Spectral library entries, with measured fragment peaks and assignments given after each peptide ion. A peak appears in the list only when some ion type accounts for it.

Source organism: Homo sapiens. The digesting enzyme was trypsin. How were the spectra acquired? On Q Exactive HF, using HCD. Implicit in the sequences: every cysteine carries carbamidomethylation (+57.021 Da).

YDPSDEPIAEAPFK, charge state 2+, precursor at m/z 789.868
872.487   1000 y8
136.076   643 Imm-Y
391.234   569 y3
429.162   493 int. PSDE
650.825   433 y12^2
300.119   432 int. DPS
462.271   417 y4
1203.588   412 y11
185.092   346 int. PS
1116.557   291 y10
662.352   264 y6
251.103   255 a2
147.113   248 y1
129.102   223 y1-H2O
1300.648   206 y12
157.097   179 int. PS-CO
1001.534   174 y9
279.098   149 b2
482.261   144 int. PIAEA
282.108   140 int. DPS-H2O
591.316   132 y5
120.081   116 Imm-F
227.103   114 int. EP
130.086   109 y1-NH3
183.149   105 int. PI-CO
211.144   105 int. PI
213.088   96 int. DP
294.182   92 y2
245.129   77 int. PF
775.436   72 y7
411.224   69 int. EPIA
201.087   64 int. AE
707.253   63 b6
332.109   62 int. SDE
641.821   62 y12-H2O^2
282.181   59 int. PIA
983.517   58 y9-H2O
639.300   53 int. PSDEPI
245.077   53 int. DE
Confidence: confident

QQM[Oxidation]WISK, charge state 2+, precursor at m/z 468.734
129.102   1000 y1-H2O
234.145   873 y2
147.113   584 y1
130.086   447 y1-NH3
387.134   351 b3-NH3
240.099   250 b2-NH3
459.728   232 precursor-H2O^2
347.230   223 y3
239.115   197 b2-H2O
216.134   171 y2-H2O
572.229   153 b4-H2O
257.125   142 b2
533.312   142 y4
680.346   119 y5
616.346   96 y5-CH4SO
Confidence: confident

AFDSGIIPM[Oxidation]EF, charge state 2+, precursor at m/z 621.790
120.081   1000 Imm-F
539.216   735 y4
191.118   389 a2
374.138   282 int. PM[Oxidation]E
475.218   250 y4-CH4SO
277.118   155 y2-H2O
478.193   155 b5
442.163   152 y3
219.112   145 b2
258.144   143 int. SGI
166.086   140 y1
591.277   120 b6
373.173   117 int. DSGI
563.282   92 a6
652.298   91 y5
588.305   81 y5-CH4SO
334.139   76 b3
460.183   70 b5-H2O
242.077   59 int. DSG-H2O
573.266   55 b6-H2O
521.206   52 y4-H2O
260.088   47 int. DSG
Confidence: confident